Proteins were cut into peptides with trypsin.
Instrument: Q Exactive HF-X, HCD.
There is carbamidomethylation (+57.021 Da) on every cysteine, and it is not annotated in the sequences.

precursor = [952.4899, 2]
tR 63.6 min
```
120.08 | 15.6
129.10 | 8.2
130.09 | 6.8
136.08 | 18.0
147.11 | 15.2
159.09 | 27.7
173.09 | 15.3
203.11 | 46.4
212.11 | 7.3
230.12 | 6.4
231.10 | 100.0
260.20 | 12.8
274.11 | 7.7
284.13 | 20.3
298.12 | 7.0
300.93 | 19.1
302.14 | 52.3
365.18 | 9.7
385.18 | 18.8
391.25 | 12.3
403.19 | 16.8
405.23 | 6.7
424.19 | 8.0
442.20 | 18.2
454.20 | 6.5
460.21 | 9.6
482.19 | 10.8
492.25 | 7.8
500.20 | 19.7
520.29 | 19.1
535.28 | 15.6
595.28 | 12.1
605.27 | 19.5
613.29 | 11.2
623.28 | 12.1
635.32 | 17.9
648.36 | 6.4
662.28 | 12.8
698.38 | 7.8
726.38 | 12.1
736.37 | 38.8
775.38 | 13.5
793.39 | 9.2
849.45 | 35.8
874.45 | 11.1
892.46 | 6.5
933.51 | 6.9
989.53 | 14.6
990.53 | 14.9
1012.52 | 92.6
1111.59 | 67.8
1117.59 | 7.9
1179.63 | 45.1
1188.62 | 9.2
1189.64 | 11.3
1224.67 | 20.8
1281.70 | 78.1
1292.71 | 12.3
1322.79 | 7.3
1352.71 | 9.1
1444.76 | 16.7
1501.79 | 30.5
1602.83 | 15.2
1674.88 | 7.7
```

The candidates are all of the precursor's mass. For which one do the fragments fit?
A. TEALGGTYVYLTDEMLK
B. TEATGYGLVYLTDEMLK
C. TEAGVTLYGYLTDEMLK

The answer is B, TEATGYGLVYLTDEMLK. Matched fragment ions of the b and y series: 14 for A, 20 for B and 12 for C.

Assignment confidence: 99%
Ions assigned: 147.11 is y1, 260.20 is y2, 391.25 is y3, 520.29 is y4, 635.32 is y5, 736.37 is y6, 849.45 is y7, 1012.52 is y8, 1111.59 is y9, 1224.67 is y10, 1281.70 is y11, 1444.76 is y12, 1501.79 is y13, 1602.83 is y14, 231.10 is b2, 302.14 is b3, 403.19 is b4, 460.21 is b5, 623.28 is b6, 793.39 is b8, 892.46 is b9, 129.10 is y1-H2O, 130.09 is y1-NH3, 284.13 is b3-H2O, 385.18 is b4-H2O, 442.20 is b5-H2O, 605.27 is b6-H2O, 775.38 is b8-H2O, 874.45 is b9-H2O, 203.11 is a2, 595.28 is a6, 173.09 is AT internal, 212.11 is ATG-H2O internal, 230.12 is ATG internal, 136.08 is Imm-Y